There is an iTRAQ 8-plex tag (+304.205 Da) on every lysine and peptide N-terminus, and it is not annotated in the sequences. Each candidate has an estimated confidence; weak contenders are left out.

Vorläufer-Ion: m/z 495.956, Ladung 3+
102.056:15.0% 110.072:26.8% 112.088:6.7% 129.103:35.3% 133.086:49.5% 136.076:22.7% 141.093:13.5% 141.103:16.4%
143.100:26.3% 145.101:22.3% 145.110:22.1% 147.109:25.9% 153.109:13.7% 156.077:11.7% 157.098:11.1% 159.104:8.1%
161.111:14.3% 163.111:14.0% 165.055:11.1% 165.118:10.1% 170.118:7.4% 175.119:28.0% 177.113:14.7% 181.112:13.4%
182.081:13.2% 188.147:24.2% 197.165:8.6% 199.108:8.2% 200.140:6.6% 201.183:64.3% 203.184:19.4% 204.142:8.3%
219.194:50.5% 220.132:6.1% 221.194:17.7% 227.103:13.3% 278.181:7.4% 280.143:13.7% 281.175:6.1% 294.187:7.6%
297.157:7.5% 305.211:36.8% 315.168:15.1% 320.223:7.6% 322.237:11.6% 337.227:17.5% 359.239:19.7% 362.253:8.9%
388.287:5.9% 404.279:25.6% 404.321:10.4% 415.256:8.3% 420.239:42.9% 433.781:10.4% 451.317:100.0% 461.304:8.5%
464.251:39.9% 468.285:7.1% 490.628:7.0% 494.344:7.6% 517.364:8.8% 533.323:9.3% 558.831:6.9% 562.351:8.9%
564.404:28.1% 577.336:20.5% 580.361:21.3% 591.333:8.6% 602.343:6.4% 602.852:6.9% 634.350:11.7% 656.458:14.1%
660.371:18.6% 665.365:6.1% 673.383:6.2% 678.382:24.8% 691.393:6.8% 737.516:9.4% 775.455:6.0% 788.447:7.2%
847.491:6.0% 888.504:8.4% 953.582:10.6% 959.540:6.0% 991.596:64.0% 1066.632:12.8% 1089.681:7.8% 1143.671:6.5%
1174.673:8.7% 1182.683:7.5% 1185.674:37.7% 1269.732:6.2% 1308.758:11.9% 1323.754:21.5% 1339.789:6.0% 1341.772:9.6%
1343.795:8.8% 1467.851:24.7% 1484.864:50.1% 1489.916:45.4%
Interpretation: no confident match
Precursor neutral mass: 1484.846 Da

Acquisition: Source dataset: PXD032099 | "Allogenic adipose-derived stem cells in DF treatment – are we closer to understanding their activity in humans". The sample analysed here came from Homo sapiens. Sample conditions: material: wound scraping; clinical group: neuropathic diabetic foot ulcer. The digest was prepared with trypsin. MS instrument: Q Exactive. Where isotope peaks gave a fragment's charge, it was converted to its singly charged m/z.